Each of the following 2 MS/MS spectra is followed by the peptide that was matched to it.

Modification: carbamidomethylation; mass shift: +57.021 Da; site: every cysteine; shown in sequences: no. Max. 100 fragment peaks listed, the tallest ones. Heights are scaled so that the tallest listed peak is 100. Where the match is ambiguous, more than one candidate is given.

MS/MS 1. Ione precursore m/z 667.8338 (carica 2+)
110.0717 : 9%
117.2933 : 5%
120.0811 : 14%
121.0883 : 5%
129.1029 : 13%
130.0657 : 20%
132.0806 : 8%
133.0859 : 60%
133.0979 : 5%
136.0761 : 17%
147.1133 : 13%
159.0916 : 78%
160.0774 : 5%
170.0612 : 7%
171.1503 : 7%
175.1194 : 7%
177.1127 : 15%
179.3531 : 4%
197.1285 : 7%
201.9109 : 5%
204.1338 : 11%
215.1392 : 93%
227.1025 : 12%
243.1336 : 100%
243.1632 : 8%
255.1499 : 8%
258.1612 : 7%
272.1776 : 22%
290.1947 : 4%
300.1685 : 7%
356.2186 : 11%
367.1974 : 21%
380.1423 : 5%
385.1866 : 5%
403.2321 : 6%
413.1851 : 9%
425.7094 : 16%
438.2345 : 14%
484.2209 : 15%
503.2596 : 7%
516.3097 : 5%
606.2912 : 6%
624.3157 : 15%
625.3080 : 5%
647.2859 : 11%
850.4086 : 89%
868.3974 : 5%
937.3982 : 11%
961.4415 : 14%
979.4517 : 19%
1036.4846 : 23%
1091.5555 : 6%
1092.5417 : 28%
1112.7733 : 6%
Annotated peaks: 147.1133: y1 | 204.1338: y2 | 367.1974: y3 | 438.2345: y4 | 624.3157: y5 | 850.4086: y7 | 425.7094: y7 2+ | 979.4517: y8 | 1092.5417: y9 | 243.1336: b2 | 356.2186: b3 | 129.1029: y1-H2O | 961.4415: y8-H2O | 215.1392: a2 | 227.1025: internal EP | 413.1851: internal PEW | 484.2209: internal PEWA | 647.2859: internal PEWAY | 136.0761: imm Y | 159.0916: imm W
Best candidate: LEIEPEWAYGK
How sure: 99%
Mods: none
Matched intensity: 65%
Neutral mass: 1333.653 Da

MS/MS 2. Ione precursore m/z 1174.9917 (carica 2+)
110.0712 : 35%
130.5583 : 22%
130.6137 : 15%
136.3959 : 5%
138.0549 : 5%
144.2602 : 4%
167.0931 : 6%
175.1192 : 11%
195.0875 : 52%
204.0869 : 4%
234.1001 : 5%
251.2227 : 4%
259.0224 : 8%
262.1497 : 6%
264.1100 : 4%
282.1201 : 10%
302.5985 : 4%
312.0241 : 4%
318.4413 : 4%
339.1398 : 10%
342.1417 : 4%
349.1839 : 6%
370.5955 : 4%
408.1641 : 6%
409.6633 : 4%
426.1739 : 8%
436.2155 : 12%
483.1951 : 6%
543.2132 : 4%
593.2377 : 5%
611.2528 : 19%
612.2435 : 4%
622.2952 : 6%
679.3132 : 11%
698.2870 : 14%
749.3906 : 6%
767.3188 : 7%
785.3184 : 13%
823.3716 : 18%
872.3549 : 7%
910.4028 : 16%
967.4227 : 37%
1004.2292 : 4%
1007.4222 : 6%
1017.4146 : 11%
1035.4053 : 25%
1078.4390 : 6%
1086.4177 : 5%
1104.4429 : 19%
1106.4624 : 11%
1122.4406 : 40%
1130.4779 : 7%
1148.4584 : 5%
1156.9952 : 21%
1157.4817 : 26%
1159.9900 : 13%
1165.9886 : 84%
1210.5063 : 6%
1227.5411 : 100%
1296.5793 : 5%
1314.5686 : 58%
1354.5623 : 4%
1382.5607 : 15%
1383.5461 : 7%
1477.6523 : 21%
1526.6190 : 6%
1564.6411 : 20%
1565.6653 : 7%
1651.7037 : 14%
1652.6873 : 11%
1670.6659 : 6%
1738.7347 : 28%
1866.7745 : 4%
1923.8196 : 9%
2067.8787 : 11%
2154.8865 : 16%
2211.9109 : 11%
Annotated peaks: 175.1192: y1 | 262.1497: y2 | 349.1839: y3 | 436.2155: y4 | 622.2952: y5 | 679.3132: y6 | 823.3716: y8 | 910.4028: y9 | 967.4227: y10 | 1130.4779: y11 | 1227.5411: y12 | 1314.5686: y13 | 1477.6523: y14 | 1651.7037: y16 | 1738.7347: y17 | 1866.7745: y18 | 1923.8196: y19 | 2067.8787: y21 | 2154.8865: y22 | 2211.9109: y23 | 1106.4624: y23 2+ | 195.0875: b2 | 282.1201: b3 | 339.1398: b4 | 426.1739: b5 | 483.1951: b6 | 611.2528: b7 | 698.2870: b8 | 785.3184: b9 | 872.3549: b10 | 1035.4053: b11 | 1122.4406: b12 | 1382.5607: b14 | 1526.6190: b16 | 1670.6659: b18 | 1210.5063: y12-NH3 | 264.1100: b3-H2O | 408.1641: b5-H2O | 593.2377: b7-H2O | 1017.4146: b11-H2O | 1104.4429: b12-H2O | 167.0931: a2 | 1007.4222: a11 | 1354.5623: a14 | 1165.9886: prec-H2O 2+ | 110.0712: imm H
Best candidate: HGSGSGQSSSYSPYGSGSGWSSSR
How sure: 99%
Mods: none
Matched intensity: 77%
Neutral mass: 2347.969 Da

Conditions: The sample was obtained from Homo sapiens. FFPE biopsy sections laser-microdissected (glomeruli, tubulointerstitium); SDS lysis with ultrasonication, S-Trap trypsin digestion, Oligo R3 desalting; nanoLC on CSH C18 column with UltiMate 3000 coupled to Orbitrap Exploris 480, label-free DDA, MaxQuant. Recorded for this sample: material: laser-microdissected kidney biopsy tissue (FFPE); clinical group: idiopathic nephrotic syndrome. The protein sample was treated with trypsin for digestion. Fragment spectra were generated by HCD and measured on Orbitrap Exploris 480.